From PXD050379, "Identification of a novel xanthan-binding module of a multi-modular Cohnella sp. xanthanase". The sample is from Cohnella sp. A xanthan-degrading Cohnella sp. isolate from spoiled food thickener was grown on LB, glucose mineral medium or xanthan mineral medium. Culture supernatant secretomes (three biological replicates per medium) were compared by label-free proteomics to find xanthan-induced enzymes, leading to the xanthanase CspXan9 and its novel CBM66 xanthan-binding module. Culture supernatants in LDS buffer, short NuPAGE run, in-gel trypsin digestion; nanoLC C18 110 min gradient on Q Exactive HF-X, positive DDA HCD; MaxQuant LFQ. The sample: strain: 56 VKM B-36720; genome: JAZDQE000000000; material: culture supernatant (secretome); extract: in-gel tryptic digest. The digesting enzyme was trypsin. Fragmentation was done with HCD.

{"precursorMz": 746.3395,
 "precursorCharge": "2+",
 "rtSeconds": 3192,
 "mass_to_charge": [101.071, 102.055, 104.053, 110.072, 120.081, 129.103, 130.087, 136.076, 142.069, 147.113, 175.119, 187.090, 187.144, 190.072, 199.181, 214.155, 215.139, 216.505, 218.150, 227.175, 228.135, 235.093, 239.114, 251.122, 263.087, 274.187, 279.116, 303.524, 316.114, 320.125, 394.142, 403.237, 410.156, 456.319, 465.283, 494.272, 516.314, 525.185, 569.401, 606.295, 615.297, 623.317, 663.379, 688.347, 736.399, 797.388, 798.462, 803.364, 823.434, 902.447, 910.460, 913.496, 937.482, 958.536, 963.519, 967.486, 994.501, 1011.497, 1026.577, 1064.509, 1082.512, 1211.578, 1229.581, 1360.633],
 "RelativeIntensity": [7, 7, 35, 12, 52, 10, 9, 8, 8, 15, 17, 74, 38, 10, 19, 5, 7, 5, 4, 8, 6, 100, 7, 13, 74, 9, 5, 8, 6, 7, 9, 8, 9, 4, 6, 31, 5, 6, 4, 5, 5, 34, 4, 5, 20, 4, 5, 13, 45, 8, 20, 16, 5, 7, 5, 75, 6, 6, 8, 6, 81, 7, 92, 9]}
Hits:
#1 MMFDGSSIEGYVR - very high, 99%
Modified residues: none
Molecular formula: C64H98N16O21S2
Mass error: +7.4 ppm
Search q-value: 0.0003
Precursor neutral mass: 1490.664 Da
Explained peaks: Imm-E 102.055; Imm-M 104.053; Imm-F 120.081; Imm-Y 136.076; y1 175.119; a2 235.093; MF-CO internal 251.122; b2 263.087; y2 274.187; MF internal 279.116; FDG internal 320.125; MFD internal 394.142; b3 410.156; y4 494.272; b4 525.185; y5-NH3 606.295; y11(2+) 615.297; y5 623.317; y6 736.399; y7 823.434; y8 910.460; y9 967.486; y10-H2O 1064.509; y10 1082.512; y11-H2O 1211.578; y11 1229.581; y12 1360.633